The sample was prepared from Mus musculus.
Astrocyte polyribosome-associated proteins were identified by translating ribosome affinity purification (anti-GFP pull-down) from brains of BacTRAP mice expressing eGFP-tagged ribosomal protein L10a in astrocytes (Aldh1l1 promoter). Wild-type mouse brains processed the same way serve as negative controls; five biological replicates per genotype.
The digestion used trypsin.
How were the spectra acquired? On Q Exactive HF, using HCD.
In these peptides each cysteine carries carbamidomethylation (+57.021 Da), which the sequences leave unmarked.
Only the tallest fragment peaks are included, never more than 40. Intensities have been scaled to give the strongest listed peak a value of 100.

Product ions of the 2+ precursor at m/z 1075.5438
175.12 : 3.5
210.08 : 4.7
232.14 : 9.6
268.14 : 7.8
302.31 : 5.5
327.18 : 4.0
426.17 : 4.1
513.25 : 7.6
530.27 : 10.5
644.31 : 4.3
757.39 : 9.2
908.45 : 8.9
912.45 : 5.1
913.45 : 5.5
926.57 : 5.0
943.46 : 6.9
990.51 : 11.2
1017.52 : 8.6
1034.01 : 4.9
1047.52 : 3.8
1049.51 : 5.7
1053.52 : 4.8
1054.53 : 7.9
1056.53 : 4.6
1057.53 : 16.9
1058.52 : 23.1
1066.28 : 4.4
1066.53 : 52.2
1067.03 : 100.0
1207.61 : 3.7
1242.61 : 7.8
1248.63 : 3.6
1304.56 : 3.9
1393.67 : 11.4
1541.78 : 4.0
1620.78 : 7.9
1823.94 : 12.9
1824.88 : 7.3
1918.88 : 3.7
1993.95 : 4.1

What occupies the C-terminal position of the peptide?
Residue: arginine (R).

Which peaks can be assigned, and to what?
175.12 y1, 232.14 y2, 327.18 b2, 513.25 y5-NH3, 530.27 y5, 644.31 y6, 757.39 y7, 908.45 b8, 912.45 y17++, 943.46 y9, 990.51 y18++, 1056.53 y10, 1066.53 p-H2O++, 1067.03 p-NH3++, 1207.61 b10, 1242.61 y11, 1393.67 b12, 1541.78 y14, 1620.78 b14, 1823.94 y17

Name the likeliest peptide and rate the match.
  (ac)-QRPGQGLEWIGEINPSNGR [high, 85%]

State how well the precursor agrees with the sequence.
Theory gives m/z 1075.5405; the error is then +3.1 ppm.

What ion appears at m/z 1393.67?
m/z 1393.67 corresponds to b12, i.e. the first 12 residues (QRPGQGLEWIGE), charge 1+.